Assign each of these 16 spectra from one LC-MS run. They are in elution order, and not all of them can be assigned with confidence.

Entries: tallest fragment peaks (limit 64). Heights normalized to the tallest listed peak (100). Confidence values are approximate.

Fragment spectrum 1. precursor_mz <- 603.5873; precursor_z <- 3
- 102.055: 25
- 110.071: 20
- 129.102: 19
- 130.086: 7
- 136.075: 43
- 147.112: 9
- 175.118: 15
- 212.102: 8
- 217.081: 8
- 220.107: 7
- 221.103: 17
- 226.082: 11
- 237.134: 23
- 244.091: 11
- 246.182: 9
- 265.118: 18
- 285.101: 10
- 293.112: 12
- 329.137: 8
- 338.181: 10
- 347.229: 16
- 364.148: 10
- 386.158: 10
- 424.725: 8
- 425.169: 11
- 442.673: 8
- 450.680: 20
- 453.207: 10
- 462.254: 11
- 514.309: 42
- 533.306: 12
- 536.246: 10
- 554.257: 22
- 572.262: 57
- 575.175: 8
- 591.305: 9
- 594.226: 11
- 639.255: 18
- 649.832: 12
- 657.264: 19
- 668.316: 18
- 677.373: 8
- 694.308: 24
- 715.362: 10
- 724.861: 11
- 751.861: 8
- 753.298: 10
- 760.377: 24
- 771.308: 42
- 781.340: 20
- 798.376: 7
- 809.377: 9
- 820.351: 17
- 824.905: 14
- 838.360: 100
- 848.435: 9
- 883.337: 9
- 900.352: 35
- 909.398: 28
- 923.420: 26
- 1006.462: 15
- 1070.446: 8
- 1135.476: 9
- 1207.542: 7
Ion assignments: {"y1 +K": 147.11, "y2 +V": 246.18, "y3 +T": 347.23, "y4 +D": 462.25, "y6 +CE": 694.31, "y7 +S": 781.34, "y8 +G": 838.36, "y9 +A": 909.40, "b2 +VH": 237.13, "b3 +T": 338.18, "b4 +D": 453.21, "b5 +T": 554.26, "b6 +C": 657.26, "b6^2": 329.14, "b7 +N": 771.31, "b7^2": 386.16, "b8 +E": 900.35, "b8^2": 450.68, "y1-H2O": 129.10, "y1-NH3": 130.09, "y8-H2O": 820.35, "b5-H2O": 536.25, "b6-H2O": 639.26, "b7-H2O": 753.30, "internal TD": 217.08, "internal NE-H2O": 226.08, "internal NE": 244.09, "immonium E": 102.06, "immonium H": 110.07}
Best match: VHTDTCNEAGSCEDTVK
Match probability: 99%
Mods: none
Order not shown by the fragments: V1-H2, C12-E13

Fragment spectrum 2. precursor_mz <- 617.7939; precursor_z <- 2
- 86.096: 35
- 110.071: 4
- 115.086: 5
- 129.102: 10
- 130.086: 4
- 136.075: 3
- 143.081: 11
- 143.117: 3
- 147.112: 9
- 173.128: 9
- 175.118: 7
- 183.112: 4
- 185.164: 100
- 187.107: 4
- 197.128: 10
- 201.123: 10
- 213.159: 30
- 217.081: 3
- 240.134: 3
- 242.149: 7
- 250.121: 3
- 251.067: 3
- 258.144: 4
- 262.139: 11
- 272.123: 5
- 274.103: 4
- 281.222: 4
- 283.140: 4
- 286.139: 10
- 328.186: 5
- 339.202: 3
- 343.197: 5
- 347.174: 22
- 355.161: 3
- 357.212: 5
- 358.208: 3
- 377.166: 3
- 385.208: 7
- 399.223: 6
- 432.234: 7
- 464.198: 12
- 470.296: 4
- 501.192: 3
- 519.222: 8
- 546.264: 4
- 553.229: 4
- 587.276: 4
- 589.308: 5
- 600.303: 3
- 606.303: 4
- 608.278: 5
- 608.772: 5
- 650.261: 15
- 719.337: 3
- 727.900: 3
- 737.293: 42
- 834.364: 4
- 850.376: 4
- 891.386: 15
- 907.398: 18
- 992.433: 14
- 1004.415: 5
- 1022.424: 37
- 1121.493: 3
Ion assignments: {"y1 +K": 147.11, "y2 +C": 250.12, "y3 +P": 347.17, "y5 +GD": 519.22, "y7 +TV": 719.34, "y8 +D": 834.36, "y9 +G": 891.39, "y10 +T": 992.43, "b2 +AA": 143.08, "b3 +V": 242.15, "b4 +T": 343.20, "y1-H2O": 129.10, "y1-NH3": 130.09, "a2": 115.09, "p-NH3^2": 608.77, "internal VTG-H2O": 240.13, "internal VTG": 258.14, "internal VGD": 272.12, "internal TGD": 274.10}
Best match: AAVTGDTVGDPCK with an M+1 precursor
Match probability: 99%
Mods: none
Order not shown by the fragments: T7-V8, G9-D10

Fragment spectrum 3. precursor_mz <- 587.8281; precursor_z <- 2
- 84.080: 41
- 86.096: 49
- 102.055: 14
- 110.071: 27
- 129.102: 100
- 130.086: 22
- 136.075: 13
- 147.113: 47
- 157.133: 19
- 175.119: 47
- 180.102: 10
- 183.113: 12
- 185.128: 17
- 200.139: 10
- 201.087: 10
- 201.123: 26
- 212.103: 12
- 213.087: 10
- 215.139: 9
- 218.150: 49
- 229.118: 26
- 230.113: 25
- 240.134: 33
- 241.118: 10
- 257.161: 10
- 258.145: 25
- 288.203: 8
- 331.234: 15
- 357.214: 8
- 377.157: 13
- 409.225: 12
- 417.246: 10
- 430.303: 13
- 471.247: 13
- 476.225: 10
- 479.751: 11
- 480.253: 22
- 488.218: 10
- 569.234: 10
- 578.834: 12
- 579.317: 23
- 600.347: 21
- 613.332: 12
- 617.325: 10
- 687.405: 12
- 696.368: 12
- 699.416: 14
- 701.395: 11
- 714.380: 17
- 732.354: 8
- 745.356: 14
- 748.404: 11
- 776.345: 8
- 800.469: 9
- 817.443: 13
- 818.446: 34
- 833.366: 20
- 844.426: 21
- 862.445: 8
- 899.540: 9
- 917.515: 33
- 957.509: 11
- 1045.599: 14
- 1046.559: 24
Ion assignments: -
Best match: unknown

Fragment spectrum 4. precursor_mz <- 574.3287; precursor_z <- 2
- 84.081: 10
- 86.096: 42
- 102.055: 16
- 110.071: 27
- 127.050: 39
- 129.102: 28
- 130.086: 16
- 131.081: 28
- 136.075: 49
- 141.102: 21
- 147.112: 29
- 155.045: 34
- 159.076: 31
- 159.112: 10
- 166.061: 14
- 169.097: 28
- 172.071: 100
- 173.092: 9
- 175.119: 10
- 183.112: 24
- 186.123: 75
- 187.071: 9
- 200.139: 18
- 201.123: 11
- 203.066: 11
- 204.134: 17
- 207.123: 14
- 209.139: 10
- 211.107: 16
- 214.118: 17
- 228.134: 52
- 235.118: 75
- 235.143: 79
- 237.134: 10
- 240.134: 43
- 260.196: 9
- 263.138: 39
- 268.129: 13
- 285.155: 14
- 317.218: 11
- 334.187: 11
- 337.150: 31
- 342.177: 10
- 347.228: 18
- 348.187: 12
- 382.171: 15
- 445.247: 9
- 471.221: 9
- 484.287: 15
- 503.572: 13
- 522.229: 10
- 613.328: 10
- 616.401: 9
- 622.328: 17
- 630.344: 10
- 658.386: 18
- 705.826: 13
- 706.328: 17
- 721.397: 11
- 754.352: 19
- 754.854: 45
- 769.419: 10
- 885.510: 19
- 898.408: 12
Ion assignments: {"y1 +K": 147.11, "y2 +G": 204.13, "y3 +I": 317.22, "y7": 658.39, "y9 +VQ": 885.51, "b2 +YV": 263.14, "y1-H2O": 129.10, "y1-NH3": 130.09, "y2-H2O": 186.12, "y8-NH3": 769.42, "a2": 235.14, "internal AGV": 228.13, "internal VQN": 342.18, "immonium K-NH3": 84.08, "immonium L/I": 86.10, "immonium Y": 136.08}
Best match: YVVQNAGVIGK
Match probability: 85%
Mods: none
Order not shown by the fragments: Y1-V2, V3-Q4, N5-V8

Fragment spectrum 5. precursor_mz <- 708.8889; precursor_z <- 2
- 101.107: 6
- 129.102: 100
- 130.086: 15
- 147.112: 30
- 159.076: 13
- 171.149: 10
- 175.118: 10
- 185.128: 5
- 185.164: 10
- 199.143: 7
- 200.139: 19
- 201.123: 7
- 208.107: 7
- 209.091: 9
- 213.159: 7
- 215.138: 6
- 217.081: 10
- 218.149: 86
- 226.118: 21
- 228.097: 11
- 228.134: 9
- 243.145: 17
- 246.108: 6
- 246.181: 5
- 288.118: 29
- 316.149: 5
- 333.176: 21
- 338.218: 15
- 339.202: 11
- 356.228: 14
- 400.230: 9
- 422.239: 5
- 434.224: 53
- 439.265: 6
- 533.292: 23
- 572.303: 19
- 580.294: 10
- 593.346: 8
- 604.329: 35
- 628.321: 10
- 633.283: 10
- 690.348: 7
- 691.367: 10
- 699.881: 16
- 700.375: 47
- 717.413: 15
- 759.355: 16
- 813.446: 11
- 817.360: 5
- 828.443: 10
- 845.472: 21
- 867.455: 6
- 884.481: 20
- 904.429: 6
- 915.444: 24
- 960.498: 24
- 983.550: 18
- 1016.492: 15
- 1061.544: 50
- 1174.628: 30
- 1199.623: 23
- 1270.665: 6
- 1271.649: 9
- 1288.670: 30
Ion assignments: -
Best match: unknown

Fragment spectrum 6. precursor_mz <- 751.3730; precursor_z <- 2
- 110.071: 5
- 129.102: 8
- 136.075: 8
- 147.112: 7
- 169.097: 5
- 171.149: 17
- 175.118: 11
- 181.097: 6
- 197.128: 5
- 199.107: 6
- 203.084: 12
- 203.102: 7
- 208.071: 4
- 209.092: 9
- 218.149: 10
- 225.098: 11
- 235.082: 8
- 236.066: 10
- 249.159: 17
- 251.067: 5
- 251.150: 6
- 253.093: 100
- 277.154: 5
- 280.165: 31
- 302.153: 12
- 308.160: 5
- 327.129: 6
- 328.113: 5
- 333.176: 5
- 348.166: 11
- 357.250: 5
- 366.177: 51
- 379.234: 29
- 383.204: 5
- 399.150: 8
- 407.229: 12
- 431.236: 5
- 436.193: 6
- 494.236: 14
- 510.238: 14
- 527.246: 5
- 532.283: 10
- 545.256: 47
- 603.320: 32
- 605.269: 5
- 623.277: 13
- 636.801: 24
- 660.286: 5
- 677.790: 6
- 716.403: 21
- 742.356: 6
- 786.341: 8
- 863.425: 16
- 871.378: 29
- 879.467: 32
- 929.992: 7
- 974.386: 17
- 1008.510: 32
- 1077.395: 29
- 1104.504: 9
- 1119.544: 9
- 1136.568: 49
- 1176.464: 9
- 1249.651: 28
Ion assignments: -
Best match: no peptide assigned

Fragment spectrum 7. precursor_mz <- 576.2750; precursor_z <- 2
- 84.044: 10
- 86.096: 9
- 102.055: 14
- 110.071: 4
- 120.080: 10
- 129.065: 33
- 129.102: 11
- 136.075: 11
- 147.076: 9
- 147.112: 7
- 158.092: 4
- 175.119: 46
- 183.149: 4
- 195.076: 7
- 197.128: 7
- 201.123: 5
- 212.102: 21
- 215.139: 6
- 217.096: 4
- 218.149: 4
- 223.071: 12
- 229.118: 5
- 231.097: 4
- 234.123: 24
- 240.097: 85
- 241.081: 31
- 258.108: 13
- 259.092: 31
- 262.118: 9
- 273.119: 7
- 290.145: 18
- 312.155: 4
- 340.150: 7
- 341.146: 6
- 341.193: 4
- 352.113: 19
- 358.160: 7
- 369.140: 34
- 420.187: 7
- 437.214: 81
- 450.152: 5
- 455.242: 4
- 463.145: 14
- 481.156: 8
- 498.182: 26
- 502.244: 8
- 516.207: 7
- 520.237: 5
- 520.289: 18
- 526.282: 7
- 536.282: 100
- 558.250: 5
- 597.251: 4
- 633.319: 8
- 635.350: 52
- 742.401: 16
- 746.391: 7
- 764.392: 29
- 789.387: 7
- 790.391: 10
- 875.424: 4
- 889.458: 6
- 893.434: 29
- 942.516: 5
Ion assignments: {"y1 +R": 175.12, "y2 +D": 290.15, "y3 +F": 437.21, "y4 +V": 536.28, "y5 +V": 635.35, "y6 +E": 764.39, "y7 +E": 893.43, "b2 +EQ": 258.11, "y1-NH3": 158.09, "y2-NH3": 273.12, "y3-NH3": 420.19, "y7-H2O": 875.42, "y8-H2O^2": 502.24, "b2-H2O": 240.10, "b2-NH3": 241.08, "b3-H2O": 369.14, "b4-H2O": 498.18, "b5-H2O": 597.25, "a1": 102.06, "internal EV-CO": 201.12, "internal EV": 229.12, "internal EE-CO": 231.10, "internal EE": 259.09, "internal EEV-H2O": 340.15, "internal EEV": 358.16, "immonium E-H2O": 84.04, "immonium F": 120.08}
Best match: EQEEVVFDR with an M+1 precursor
Match probability: 99%
Mods: none
Order not shown by the fragments: E1-Q2

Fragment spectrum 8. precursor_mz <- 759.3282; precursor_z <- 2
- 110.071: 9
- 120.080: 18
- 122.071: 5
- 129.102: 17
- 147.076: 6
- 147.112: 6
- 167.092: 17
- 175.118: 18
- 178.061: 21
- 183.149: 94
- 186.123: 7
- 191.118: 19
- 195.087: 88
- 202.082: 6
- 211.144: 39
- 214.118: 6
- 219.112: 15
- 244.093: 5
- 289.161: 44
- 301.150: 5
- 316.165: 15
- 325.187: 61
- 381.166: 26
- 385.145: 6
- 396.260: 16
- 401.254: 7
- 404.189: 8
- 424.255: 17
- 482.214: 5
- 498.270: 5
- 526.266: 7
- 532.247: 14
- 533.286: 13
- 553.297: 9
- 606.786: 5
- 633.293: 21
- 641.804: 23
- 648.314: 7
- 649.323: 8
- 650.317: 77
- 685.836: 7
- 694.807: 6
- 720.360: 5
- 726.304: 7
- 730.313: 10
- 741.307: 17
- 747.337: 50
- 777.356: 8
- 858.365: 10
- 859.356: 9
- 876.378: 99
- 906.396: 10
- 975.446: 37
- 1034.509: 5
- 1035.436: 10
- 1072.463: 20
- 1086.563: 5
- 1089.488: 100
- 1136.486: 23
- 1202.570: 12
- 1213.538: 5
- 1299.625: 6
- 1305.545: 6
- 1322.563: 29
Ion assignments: {"y1 +R": 175.12, "y4 +NML": 533.29, "y5 +D": 648.31, "y6 +E": 777.36, "y7 +E": 906.40, "y8 +E": 1035.44, "y9 +T": 1136.49, "y10 +W": 1322.56, "y11^2 +H": 730.31, "b2 +GH": 195.09, "b3 +W": 381.17, "b4 +T": 482.21, "y10-NH3": 1305.55, "a2": 167.09, "immonium H": 110.07, "y5 13C": 649.32}
Best match: GHWTEEEDNMLR with an M+1 precursor
Match probability: 99%
Mods: none
Order not shown by the fragments: N9-L11

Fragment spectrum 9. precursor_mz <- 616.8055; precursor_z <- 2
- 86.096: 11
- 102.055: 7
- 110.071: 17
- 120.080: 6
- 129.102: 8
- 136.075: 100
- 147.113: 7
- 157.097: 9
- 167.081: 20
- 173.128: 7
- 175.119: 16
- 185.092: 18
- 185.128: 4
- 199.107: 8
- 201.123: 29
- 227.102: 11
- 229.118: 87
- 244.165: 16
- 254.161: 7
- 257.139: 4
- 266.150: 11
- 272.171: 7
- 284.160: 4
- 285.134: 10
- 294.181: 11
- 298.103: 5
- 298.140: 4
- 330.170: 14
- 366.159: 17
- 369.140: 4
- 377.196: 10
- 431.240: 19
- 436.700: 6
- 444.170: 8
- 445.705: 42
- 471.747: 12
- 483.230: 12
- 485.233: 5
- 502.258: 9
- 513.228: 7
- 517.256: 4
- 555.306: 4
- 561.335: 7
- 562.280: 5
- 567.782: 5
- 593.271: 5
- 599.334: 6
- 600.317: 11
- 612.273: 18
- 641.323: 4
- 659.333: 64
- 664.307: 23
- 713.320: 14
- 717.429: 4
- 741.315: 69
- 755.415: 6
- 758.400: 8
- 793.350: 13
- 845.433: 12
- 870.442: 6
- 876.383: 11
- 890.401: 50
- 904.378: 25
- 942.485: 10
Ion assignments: {"y1 +R": 175.12, "y3 +MA": 377.20, "y5 +TD": 593.27, "y6 +A": 664.31, "y7 +E": 793.35, "y8 +P": 890.40, "y8^2": 445.71, "b2 +VE": 229.12, "y8-H2O^2": 436.70, "a2": 201.12, "internal PEA": 298.14, "immonium L/I": 86.10, "immonium E": 102.06}
Best match: VEIPEATDMAR with an M+1 precursor
Match probability: 99%
Mods: none
Order not shown by the fragments: V1-E2, T7-D8, M9-A10

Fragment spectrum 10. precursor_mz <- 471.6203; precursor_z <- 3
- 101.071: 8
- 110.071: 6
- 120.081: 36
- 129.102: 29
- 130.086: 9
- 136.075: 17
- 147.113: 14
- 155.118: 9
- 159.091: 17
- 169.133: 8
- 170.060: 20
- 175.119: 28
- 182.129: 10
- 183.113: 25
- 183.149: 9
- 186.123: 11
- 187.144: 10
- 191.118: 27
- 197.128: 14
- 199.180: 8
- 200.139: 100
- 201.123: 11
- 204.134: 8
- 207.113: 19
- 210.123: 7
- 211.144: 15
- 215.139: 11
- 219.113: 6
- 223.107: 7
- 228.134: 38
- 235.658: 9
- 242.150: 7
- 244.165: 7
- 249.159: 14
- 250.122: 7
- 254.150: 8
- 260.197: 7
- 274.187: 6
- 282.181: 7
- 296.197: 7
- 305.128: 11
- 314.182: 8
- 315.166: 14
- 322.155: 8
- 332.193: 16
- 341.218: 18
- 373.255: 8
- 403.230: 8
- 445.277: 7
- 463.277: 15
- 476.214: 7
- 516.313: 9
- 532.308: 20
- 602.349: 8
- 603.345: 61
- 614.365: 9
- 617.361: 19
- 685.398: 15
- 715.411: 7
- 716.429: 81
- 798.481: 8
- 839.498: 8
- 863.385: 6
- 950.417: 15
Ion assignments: {"y1 +R": 175.12, "y2 +V": 274.19, "y3 +V": 373.26, "y4^2 +P": 235.66, "y6 +SQ": 685.40, "y7 +L": 798.48, "b2 +AF": 219.11, "b6": 614.37, "a2": 191.12, "immonium Q": 101.07, "immonium F": 120.08}
Best match: AFGKPLLSQPVVR with an M+1 precursor
Match probability: 90%
Mods: none
Order not shown by the fragments: A1-F2, G3-L6, S8-Q9

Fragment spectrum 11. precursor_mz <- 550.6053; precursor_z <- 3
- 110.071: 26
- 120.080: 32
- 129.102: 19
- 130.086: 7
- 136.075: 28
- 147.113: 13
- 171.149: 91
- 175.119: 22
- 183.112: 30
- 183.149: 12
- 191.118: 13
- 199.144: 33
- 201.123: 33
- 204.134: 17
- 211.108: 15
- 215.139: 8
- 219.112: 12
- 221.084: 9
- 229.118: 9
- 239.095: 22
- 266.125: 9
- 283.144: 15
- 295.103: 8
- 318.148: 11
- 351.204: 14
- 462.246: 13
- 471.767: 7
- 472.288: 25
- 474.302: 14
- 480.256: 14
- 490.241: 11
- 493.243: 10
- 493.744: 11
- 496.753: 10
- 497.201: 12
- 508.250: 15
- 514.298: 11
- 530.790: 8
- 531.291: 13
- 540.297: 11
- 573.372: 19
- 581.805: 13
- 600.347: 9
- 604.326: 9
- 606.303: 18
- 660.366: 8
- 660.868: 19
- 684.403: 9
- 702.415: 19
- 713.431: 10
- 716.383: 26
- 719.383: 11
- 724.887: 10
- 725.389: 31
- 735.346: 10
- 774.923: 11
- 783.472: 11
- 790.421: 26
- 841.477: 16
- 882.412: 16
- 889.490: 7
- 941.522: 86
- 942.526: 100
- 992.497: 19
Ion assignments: {"y1 +K": 147.11, "y2 +G": 204.13, "y6": 719.38, "y7 +A": 790.42, "y8 +V": 889.49, "y9 +C": 992.50, "y9^2": 496.75, "y11^2 +GL": 581.81, "b2 +EV": 229.12, "y1-H2O": 129.10, "y1-NH3": 130.09, "b2-H2O": 211.11, "a2": 201.12, "immonium F": 120.08}
Best match: EVGSN(+0.98)GLCVAFRPDGK
Match probability: 90%
Mods: deamidation on N5
Order not shown by the fragments: E1-V2, G3-N5, G6-L7, F11-D14

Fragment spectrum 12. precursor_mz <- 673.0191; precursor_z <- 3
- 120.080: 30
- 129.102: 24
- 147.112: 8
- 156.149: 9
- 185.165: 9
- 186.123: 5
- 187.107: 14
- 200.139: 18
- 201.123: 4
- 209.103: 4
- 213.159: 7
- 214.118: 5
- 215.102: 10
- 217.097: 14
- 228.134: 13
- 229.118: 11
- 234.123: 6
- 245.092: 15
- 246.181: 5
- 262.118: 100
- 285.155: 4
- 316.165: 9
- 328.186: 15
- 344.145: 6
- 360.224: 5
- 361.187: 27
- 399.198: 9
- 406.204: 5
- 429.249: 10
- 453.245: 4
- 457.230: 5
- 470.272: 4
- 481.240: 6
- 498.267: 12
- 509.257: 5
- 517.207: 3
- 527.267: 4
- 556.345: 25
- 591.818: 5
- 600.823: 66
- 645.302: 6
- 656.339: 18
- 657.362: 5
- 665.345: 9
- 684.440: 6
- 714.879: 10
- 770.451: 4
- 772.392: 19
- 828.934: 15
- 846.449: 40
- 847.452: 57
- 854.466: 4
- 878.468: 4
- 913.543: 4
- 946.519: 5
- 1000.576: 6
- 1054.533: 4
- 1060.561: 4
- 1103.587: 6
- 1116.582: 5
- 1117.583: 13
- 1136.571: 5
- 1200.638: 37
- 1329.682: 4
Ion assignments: -
Best match: unassigned

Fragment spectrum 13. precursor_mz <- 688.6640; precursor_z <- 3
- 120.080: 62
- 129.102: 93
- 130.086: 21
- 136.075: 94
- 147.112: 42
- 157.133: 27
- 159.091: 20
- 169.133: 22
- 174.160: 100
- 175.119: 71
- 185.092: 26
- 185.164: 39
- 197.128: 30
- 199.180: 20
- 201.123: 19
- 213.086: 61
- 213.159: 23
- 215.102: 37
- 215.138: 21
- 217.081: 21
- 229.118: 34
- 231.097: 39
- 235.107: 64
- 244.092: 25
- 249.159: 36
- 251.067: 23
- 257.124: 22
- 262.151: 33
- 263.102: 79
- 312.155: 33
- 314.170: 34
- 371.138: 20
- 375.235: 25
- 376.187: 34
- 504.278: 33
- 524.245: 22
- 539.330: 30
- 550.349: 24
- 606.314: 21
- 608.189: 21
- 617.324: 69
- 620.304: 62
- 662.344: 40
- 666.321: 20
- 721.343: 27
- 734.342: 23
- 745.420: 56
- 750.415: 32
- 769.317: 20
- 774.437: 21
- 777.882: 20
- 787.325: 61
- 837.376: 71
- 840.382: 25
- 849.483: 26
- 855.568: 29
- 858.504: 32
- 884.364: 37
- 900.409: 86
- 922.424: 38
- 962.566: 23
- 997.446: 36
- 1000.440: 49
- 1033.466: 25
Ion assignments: {"y1 +K": 147.11, "y5": 620.30, "y6 +N": 734.34, "y8 +ST": 922.42, "b6": 787.33, "b7 +I": 900.41, "y1-H2O": 129.10, "y1-NH3": 130.09, "y9-NH3": 1033.47, "b6-H2O": 769.32, "immonium F": 120.08, "immonium Y": 136.08}
Best match: EHIDYEIIQSTNPDFNK with an M+1 precursor
Match probability: 90%
Mods: none
Order not shown by the fragments: E1-E6, I8-Q9, S10-T11, P13-N16

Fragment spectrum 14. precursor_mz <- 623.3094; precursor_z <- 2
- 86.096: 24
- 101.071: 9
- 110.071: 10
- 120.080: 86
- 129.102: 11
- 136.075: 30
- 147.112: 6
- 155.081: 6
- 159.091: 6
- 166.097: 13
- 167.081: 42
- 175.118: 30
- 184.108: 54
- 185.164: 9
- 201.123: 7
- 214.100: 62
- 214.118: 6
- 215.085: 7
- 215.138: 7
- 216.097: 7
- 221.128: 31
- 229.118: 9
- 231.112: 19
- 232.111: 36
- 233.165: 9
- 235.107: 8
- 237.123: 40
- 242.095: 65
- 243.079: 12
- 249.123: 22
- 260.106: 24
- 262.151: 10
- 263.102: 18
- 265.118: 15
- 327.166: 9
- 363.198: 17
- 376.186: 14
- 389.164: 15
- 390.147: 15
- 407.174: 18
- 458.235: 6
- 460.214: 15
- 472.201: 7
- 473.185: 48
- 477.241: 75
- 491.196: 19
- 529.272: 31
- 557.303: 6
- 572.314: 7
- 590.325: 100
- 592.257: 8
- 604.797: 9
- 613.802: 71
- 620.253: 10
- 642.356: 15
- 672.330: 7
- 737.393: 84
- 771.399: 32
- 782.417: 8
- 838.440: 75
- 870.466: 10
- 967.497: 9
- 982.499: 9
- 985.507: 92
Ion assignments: {"y1 +R": 175.12, "y2 +S": 262.15, "y3 +T": 363.20, "y4 +N": 477.24, "y5 +I": 590.33, "y6 +F": 737.39, "y7 +T": 838.44, "y8 +F": 985.51, "b2 +QM": 260.11, "b3 +F": 407.17, "y4-NH3": 460.21, "y5-H2O": 572.31, "y8-H2O": 967.50, "b2-H2O": 242.10, "b2-NH3": 243.08, "b3-H2O": 389.16, "b3-NH3": 390.15, "b4-NH3": 491.20, "a1": 101.07, "a2": 232.11, "p-H2O^2": 613.80, "internal NT": 216.10, "internal FT-CO": 221.13, "internal FT-H2O": 231.11, "internal FT": 249.12, "immonium L/I": 86.10, "immonium F": 120.08}
Best match: QMFTFINTSR with an M+1 precursor
Match probability: 99%
Mods: none
Order not shown by the fragments: Q1-M2

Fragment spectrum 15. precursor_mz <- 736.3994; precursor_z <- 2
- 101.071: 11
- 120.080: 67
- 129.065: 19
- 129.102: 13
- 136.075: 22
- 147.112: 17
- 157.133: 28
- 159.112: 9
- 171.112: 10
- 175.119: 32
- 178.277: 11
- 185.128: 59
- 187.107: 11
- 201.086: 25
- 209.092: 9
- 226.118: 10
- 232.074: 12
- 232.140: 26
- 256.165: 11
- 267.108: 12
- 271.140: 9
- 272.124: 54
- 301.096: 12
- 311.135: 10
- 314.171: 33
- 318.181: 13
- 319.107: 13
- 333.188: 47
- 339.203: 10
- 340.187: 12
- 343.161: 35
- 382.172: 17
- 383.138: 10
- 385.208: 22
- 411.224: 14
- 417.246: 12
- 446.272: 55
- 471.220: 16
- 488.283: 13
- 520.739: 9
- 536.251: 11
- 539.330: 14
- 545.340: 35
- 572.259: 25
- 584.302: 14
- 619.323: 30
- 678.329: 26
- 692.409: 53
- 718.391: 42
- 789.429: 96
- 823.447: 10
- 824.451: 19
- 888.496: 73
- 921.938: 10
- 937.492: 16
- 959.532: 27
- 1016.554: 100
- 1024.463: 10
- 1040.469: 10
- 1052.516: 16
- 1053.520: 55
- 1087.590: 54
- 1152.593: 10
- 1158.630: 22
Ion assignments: {"y1 +R": 175.12, "y3 +LE": 417.25, "y4 +A": 488.28, "y5 +M": 619.32, "y6 +V": 718.39, "y7 +A": 789.43, "y8 +V": 888.50, "y9 +A": 959.53, "y10 +G": 1016.55, "y11 +A": 1087.59, "y12 +A": 1158.63, "b2 +VA": 171.11, "b3 +E(+14.02)": 314.17, "b4 +A": 385.21, "b7 +AGA": 584.30, "internal AAGA": 271.14, "internal E(+14.02)AAG": 343.16}
Best match: VAE(+14.02)AAGAVAVMALER
Match probability: 75%

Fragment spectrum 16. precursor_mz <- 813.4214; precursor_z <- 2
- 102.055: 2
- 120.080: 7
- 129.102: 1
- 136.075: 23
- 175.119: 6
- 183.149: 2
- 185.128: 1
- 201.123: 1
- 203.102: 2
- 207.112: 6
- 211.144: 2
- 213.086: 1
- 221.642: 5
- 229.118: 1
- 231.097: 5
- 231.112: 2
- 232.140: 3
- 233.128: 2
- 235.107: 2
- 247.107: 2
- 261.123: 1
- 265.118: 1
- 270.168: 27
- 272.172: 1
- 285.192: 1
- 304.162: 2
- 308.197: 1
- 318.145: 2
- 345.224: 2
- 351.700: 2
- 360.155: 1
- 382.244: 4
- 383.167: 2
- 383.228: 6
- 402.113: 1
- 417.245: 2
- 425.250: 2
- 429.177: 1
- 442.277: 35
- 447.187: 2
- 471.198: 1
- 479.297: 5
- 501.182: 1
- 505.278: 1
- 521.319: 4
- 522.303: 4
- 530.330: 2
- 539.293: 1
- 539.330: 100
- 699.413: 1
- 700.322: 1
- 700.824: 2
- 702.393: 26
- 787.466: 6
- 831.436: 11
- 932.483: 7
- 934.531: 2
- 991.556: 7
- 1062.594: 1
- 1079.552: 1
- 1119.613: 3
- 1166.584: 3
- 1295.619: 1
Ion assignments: {"y1 +R": 175.12, "y2 +E": 304.16, "y3 +L": 417.25, "y4 +L": 530.33, "y7 +GSL": 787.47, "y8 +F": 934.53, "y9 +G": 991.56, "y10 +A": 1062.59, "y11 +G": 1119.61, "b2 +SF": 235.11, "a2": 207.11, "immonium E": 102.06, "immonium F": 120.08}
Best match: SFGGGTGAGFGSLLLER
Match probability: 90%
Mods: none
Order not shown by the fragments: S1-F2, G3-T6, G11-L13

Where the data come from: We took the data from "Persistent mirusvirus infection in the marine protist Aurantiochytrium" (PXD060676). The study asks whether two mirusvirus-like genomic elements in the marine protist Aurantiochytrium limacinum, an episome (AurliV-1) and a chromosomal integrant (AurliV-2), are expressed and produce virions. Proteomes of cells grown in standard medium and under starvation were compared by label-free DDA and DIA LC-MS/MS to detect and quantify viral proteins. Sample conditions: organism: Aurantiochytrium limacinum; strain: ATCC MYA-1381. enzyme=trypsin. Acquired on Orbitrap Fusion Lumos with HCD.